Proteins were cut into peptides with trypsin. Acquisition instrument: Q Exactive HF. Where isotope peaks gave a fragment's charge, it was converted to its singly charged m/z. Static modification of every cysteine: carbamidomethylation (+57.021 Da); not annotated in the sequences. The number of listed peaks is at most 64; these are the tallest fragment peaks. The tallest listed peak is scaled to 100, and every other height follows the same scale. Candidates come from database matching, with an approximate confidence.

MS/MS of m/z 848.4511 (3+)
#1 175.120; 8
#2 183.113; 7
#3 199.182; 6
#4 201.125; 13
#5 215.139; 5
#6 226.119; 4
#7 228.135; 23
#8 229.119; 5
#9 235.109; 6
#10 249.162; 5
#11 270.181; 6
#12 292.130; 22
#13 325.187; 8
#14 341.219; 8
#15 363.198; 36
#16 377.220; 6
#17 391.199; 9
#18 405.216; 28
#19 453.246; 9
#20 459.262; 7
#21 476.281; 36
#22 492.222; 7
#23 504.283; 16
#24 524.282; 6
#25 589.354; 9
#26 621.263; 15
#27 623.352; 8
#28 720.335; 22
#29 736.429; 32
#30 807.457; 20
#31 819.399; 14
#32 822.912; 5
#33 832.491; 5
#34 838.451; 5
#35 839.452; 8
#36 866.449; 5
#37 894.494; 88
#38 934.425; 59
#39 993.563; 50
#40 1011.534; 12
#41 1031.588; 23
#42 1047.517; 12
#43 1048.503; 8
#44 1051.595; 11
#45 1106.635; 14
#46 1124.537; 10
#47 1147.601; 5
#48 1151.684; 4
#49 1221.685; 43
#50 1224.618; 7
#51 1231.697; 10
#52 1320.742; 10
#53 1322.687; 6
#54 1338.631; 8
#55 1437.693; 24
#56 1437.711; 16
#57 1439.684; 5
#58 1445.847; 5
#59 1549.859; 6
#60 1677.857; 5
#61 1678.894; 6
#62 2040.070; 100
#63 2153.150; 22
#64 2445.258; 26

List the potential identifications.
VGAYLPGAHEEVVDIVSAFILTDK [confident, 99%]

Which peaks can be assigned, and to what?
201.13 internal EV-CO
215.14 internal LT
226.12 internal PGA
228.14 b3
229.12 internal EV
235.11 internal AY
292.13 internal GAY
391.20 b4
405.22 internal GAYL
476.28 y4
492.22 internal PGAHE
504.28 b5
589.35 y5
621.26 internal PGAHEE
736.43 y6
807.46 y7
839.45 y15 2+
866.45 b9
894.49 y8
993.56 y9
1011.53 y19-H2O 2+
1106.64 y10
1124.54 b11
1221.69 y11
1320.74 y12
1322.69 b13
1437.69 b14
2040.07 y19
2153.15 y20